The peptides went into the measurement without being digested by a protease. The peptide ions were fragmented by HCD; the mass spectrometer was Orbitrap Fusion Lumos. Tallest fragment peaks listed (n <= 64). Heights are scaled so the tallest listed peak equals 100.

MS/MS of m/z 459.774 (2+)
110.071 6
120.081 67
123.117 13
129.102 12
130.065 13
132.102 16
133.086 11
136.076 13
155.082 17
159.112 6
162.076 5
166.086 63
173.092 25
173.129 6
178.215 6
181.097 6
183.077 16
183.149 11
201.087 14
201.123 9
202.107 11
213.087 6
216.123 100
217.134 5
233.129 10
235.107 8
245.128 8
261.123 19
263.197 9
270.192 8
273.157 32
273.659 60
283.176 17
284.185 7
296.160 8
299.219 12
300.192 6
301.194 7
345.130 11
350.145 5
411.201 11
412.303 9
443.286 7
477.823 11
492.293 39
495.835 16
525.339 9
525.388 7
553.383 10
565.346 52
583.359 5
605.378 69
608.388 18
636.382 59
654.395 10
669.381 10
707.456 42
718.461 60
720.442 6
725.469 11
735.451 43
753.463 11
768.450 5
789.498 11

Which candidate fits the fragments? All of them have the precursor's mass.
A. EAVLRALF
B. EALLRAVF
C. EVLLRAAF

(B)
The counts of b and y ions that match are 5 for A, 9 for B and 3 for C.

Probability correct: 99%
What each peak is:
imm(F): 120.081
y1: 166.086
a2: 173.092
b2-H2O: 183.077
b2: 201.087
int LR: 270.192
b5-H2O++: 283.176
b3-H2O: 296.160
y4: 492.293
b5-H2O: 565.346
b5: 583.359
y5: 605.378
b6-H2O: 636.382
b6: 654.395
y6: 718.461
a7: 725.469
b7-H2O: 735.451
b7: 753.463
y7: 789.498